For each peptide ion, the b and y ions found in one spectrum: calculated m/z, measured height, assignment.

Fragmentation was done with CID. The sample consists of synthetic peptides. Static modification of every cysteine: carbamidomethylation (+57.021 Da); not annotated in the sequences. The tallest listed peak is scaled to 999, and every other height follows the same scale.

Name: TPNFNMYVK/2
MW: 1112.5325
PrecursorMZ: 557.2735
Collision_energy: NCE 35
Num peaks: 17
199.108 66 b2+
246.181 37 y2+
313.151 11 b3+
401.202 12 y6++
409.245 67 y3+
458.223 109 y7++
460.219 43 b4+
506.750 999 y8++
540.285 79 y4+
574.262 16 b5+
654.328 234 y5+
705.302 31 b6+
801.396 194 y6+
868.366 45 b7+
915.439 353 y7+
967.434 68 b8+
1012.492 30 y8+

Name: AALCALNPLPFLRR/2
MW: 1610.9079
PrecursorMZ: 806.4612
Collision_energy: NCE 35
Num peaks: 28
256.166 89 b3+
331.220 30 y2+
416.196 276 b4+
444.304 90 y3+
449.785 91 y7++
487.233 544 b5+
506.806 214 y8++
563.348 142 y9++
591.373 37 y4+
598.867 379 y10++
600.317 487 b6+
678.882 457 y11++
688.425 570 y5+
714.360 321 b7+
719.405 43 b13++
735.424 514 y12++
770.943 148 y13++
801.509 3 y6+
811.413 86 b8+
898.562 958 y7+
924.497 203 b9+
1012.605 333 y8+
1125.689 177 y9+
1168.618 27 b11+
1196.726 102 y10+
1281.702 33 b12+
1356.757 46 y11+
1437.803 999 b13+

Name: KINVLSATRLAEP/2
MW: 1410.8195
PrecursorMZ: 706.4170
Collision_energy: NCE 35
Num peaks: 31
242.186 5 b2+
245.113 4 y2+
316.150 2 y3+
328.211 2 b6++
356.229 4 b3+
379.214 1 y7++
414.253 4 b8++
429.234 4 y4+
455.298 22 b4+
479.272 2 y9++
492.303 15 b9++
548.846 27 b10++
568.382 49 b5+
584.364 90 b11++
585.336 22 y5+
642.370 14 y12++
648.885 999 b12++
655.414 21 b6+
686.383 23 y6+
726.451 12 b7+
757.420 38 y7+
827.499 13 b8+
844.452 127 y8+
957.536 106 y9+
983.600 20 b9+
1056.605 31 y10+
1096.684 14 b10+
1167.721 66 b11+
1170.648 70 y11+
1283.732 29 y12+
1296.763 31 b12+

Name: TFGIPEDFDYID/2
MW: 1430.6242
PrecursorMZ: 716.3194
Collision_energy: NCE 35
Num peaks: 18
247.129 48 y2+
249.123 69 b2+
306.145 122 b3+
410.192 29 y3+
419.229 386 b4+
516.282 7 b5+
525.219 65 y4+
645.324 87 b6+
672.288 117 y5+
760.351 47 b7+
787.314 74 y6+
907.420 121 b8+
916.357 13 y7+
1013.410 999 y8+
1022.447 89 b9+
1126.494 9 y9+
1185.510 729 b10+
1298.594 62 b11+

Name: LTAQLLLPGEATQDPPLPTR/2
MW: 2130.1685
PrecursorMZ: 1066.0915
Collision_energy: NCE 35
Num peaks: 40
373.219 54 y3+
414.235 9 b4+
486.303 1 y4+
527.319 34 b5+
548.293 1 y10++
583.356 8 y5+
640.403 122 b6+
641.325 35 y12++
680.409 349 y6+
689.852 5 y13++
746.394 5 y14++
753.487 230 b7+
795.436 39 y7+
802.936 1 y15++
850.540 6 b8+
859.478 6 y16++
907.561 9 b9+
923.495 21 y8+
923.507 21 y17++
959.026 6 y18++
1009.549 2 y19++
1024.542 31 y9+
1036.604 27 b10+
1095.579 46 y10+
1107.641 17 b11+
1208.688 17 b12+
1224.622 16 y11+
1281.643 21 y12+
1336.747 34 b13+
1378.696 999 y13+
1451.774 153 b14+
1491.780 155 y14+
1548.827 5 b15+
1604.864 35 y15+
1645.880 1 b16+
1717.948 7 y16+
1758.964 63 b17+
1846.007 1 y17+
1856.016 1 b18+
1957.064 2 b19+

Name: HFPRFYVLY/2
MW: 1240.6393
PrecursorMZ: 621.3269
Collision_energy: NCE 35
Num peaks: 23
182.081 17 y1+
269.648 1 b4++
285.135 540 b2+
295.165 75 y2+
343.182 4 b5++
382.187 1 b3+
394.234 5 y3+
424.714 59 b6++
430.737 1 y6++
474.248 321 b7++
479.263 1 y7++
530.790 963 b8++
538.288 14 b4+
552.797 22 y8++
557.297 8 y4+
685.357 11 b5+
704.365 3 y5+
848.420 39 b6+
860.466 5 y6+
947.489 201 b7+
957.519 999 y7+
1060.573 80 b8+
1104.588 133 y8+